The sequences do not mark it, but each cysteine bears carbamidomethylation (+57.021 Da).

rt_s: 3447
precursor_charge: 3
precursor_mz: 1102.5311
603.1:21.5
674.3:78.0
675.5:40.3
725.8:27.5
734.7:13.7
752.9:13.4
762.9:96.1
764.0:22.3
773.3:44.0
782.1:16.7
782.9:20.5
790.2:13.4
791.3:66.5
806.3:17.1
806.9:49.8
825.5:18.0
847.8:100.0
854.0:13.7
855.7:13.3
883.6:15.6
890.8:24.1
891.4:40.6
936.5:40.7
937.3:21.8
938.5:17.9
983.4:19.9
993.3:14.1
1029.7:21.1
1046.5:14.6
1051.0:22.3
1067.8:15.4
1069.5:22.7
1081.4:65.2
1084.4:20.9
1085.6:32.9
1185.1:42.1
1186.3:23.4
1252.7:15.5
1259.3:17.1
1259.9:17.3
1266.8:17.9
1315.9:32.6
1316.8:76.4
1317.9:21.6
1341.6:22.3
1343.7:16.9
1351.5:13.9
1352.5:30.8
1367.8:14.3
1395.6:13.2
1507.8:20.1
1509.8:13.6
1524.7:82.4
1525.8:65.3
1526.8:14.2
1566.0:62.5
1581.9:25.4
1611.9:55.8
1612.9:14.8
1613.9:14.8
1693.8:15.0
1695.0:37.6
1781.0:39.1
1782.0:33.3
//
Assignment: AITSAQGEHQINQ(deam)MALSPSGSM(ox)LYVASGNAVR
ID confidence: 0.35
Alternative assignments: AITSAQGEHQIN(deam)QMALSPSGSM(ox)LYVASGNAVR (0.35); AITSAQGEHQ(deam)INQMALSPSGSM(ox)LYVASGNAVR (0.10)
The fragments leave the site open.
Neutral mass: 3304.571 Da
Peaks accounted for for the first candidate:
- b16++, 847.8
- y15++, 762.9
- y15, 1524.7
- y7, 674.3
- b25++, 1316.8
- b15++, 791.3
- y15 M+1, 1525.8
- y16, 1611.9
- y8, 773.3
- y9, 936.5
- b17++, 891.4
- y7 M+1, 675.5
- b16, 1695.0
- y21++, 1085.6
- b26++, 1352.5
- b15, 1581.9
- y9 M+1, 937.3
- b30-H2O++ or y15-NH3, 1507.8
- b19++, 983.4
- y16++, 806.3
- y16 M+1, 1612.9
- b21-H2O++, 1046.5
- y26++, 1367.8
- y17-H2O++, 854.0
- b27++, 1395.6

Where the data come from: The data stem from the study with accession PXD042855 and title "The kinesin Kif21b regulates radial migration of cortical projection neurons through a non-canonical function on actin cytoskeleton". The analysed material came from Mus musculus. Experimental condition: material: brain cortex; time: embryonic day 18. Protease for the digest: trypsin. Instrument: Orbitrap Exploris 480, CID. Expect fragment mass errors of up to 0.5 m/z.